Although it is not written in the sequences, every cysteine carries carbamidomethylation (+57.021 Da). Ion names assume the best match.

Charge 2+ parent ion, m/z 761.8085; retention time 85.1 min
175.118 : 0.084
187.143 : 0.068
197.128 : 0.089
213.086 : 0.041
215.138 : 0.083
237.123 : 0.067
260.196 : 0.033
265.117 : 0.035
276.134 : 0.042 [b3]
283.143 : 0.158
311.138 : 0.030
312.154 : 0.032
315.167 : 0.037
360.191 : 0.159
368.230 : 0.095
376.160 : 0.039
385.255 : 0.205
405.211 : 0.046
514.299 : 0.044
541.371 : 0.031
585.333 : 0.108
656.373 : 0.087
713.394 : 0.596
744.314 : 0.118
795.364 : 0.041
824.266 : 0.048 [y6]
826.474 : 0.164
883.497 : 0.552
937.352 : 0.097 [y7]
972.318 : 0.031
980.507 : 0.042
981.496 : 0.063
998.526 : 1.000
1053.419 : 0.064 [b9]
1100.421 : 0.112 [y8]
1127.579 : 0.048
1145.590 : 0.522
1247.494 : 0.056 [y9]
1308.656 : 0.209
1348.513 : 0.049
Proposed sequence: AGFFYLGCDCYK, carrying a sodium ion in place of a proton (+21.982 Da) at an undetermined site, toss-up

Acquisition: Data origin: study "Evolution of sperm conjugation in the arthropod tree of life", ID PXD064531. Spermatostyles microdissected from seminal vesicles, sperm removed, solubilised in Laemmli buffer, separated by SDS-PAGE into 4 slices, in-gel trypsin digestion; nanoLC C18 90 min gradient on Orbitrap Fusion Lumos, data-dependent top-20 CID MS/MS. Recorded for this sample: organism: Cuerna striata; material: spermatostyles (pooled from several males); extract: SDS-PAGE gel slice, in-gel tryptic digest; fraction: gel slice 3. The protease here was trypsin. Instrument used: Orbitrap Fusion Lumos.